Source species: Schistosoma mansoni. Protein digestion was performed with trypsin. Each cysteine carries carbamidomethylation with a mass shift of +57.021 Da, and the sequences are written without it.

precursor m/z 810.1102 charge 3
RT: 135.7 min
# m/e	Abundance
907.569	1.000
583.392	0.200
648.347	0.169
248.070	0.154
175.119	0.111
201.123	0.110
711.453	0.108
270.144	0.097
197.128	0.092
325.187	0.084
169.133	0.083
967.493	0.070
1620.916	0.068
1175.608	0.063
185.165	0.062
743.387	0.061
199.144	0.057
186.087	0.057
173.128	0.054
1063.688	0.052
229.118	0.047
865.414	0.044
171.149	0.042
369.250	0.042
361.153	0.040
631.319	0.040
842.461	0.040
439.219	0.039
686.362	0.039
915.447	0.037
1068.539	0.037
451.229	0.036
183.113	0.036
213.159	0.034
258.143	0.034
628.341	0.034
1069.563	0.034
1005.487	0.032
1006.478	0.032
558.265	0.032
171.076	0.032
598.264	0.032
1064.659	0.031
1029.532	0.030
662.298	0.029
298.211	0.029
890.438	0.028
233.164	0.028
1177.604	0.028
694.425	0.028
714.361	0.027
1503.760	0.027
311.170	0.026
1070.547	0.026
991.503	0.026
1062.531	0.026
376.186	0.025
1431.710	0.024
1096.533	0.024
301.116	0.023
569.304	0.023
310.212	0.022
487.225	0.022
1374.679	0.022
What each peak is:
* 175.119 = y1
* 583.392 = y5
* 711.453 = y6
* 907.569 = y8
* 1620.916 = y16
* 248.070 = b2
* 361.153 = b3
* 694.425 = y6-NH3
* 662.298 = b6-H2O
* 1069.563 = b21-NH3 2+
* 169.133 = internal VP-CO
* 185.165 = internal VI-CO
* 186.087 = internal NA
* 197.128 = internal VP
* 213.159 = internal VI
* 310.212 = internal PVI
* 325.187 = internal PVQ
* 558.265 = internal PGAFNA
ID: SCIATFKPGAFNAGVPVQPVIVR 0.90
Molecular formula: C111H178N30O29S
Calculated mass: 2427.3097 Da
Error: -0.4 ppm
Intensity explained: 54%
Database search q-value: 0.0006
Observed mass: 2427.309 Da
Order not shown by the fragments: S1-C2, A4-K7, P8-V15, P16-V17, P19-V22